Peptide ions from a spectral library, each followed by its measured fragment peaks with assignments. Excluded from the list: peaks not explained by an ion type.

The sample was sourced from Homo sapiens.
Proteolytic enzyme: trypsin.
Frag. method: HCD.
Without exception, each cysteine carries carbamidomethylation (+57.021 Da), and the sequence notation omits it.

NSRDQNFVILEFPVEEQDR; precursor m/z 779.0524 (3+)
120.08 | 32 [imm(F)]
169.13 | 8 [internal PV-CO]
175.12 | 21 [y1+]
197.13 | 5 [internal PV]
199.18 | 7 [internal IL-CO]
227.18 | 9 [internal IL]
243.13 | 12 [internal LE]
358.16 | 6 [b6++]
418.20 | 10 [y3+]
423.18 | 6 [b7-NH3++]
431.69 | 19 [b7++]
436.71 | 17 [y7++]
472.71 | 7 [b8-NH3++]
481.23 | 15 [b8++]
537.77 | 7 [b9++]
547.25 | 13 [y4+]
676.29 | 19 [y5+]
715.31 | 17 [b6+]
775.36 | 16 [y6+]
834.38 | 9 [a7+]
855.39 | 6 [y7-NH3+]
862.38 | 28 [b7+]
872.41 | 100 [y7+]
933.45 | 14 [a8+]
961.45 | 44 [b8+]
1019.48 | 36 [y8+]
1046.54 | 12 [a9+]
1074.53 | 35 [b9+]
1148.52 | 27 [y9+]
1187.61 | 6 [b10+]
1261.60 | 21 [y10+]
1288.67 | 6 [a11+]
1316.66 | 17 [b11+]
1374.69 | 12 [y11+]
Confidence: 99%

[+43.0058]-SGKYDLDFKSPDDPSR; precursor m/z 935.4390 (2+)
136.08 | 6 [imm(Y)]
175.12 | 9 [y1+]
299.13 | 3 [b3-NH3+]
316.16 | 11 [b3+]
342.18 | 2 [y3-NH3+]
359.20 | 100 [y3+]
474.23 | 17 [y4+]
577.23 | 2 [b5-NH3+]
686.31 | 25 [y6+]
773.34 | 26 [y7+]
777.85 | 3 [y13++]
805.34 | 3 [b7-NH3+]
822.36 | 3 [b7+]
901.43 | 8 [y8+]
926.42 | 3 [prec-H2O++]
926.92 | 22 [prec-NH3++]
1048.51 | 17 [y9+]
1163.53 | 13 [y10+]
1276.61 | 6 [y11+]
1391.64 | 8 [y12+]
1511.66 | 8 [b13+]
1554.72 | 6 [y13+]
Confidence: 99%

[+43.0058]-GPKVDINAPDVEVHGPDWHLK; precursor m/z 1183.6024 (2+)
309.16 | 23 [b3-NH3+]
326.18 | 33 [b3+]
397.25 | 19 [y3+]
425.25 | 8 [b4+]
540.28 | 8 [b5+]
583.34 | 41 [y4+]
795.43 | 47 [y6+]
821.42 | 17 [b8-NH3+]
838.43 | 8 [b8+]
852.43 | 59 [y7+]
989.50 | 30 [y8+]
1032.50 | 7 [b10-H2O+]
1033.51 | 8 [b10-NH3+]
1088.57 | 21 [y9+]
1175.09 | 39 [prec-NH3++]
1316.68 | 23 [y11+]
1510.74 | 7 [y13-H2O+]
1528.76 | 100 [y13+]
1599.78 | 23 [y14+]
1713.84 | 40 [y15+]
1826.89 | 10 [y16+]
1941.95 | 22 [y17+]
Confidence: 99%

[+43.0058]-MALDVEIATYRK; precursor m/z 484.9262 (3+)
129.10 | 8 [y1-H2O+]
130.09 | 5 [y1-NH3+]
136.08 | 4 [imm(Y)]
147.11 | 6 [y1+]
173.09 | 4 [internal AT]
185.13 | 2 [internal AL]
303.21 | 4 [y2+]
319.69 | 6 [y5++]
376.23 | 4 [y6++]
421.22 | 4 [internal TYR]
466.28 | 26 [y3+]
492.26 | 8 [internal ATYR]
567.33 | 82 [y4+]
620.35 | 15 [y5-H2O+]
621.34 | 7 [y5-NH3+]
638.36 | 100 [y5+]
751.45 | 10 [y6+]
815.41 | 36 [b7+]
886.45 | 8 [b8+]
Confidence: 85%